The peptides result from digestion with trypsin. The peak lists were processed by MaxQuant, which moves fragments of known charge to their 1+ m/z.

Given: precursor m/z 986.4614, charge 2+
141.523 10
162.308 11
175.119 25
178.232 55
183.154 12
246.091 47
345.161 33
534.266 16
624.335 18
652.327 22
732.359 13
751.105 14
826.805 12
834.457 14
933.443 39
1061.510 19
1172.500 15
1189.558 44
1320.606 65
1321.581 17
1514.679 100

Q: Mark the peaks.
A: 175.119 y1 +R, 534.266 y4 +PFD, 732.359 y6 +PT, 933.443 y9 +GGS, 1061.510 y10 +Q, 1189.558 y11 +Q, 1320.606 y12 +M, 1514.679 y14 +GH, 246.091 b2 +MN, 345.161 b3 +V, 652.327 b6 +LGH

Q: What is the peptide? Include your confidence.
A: MNVLGHMQQGGSPTPFDR
Confidence: very strong
Other contenders: none

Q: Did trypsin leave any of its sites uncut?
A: It has none.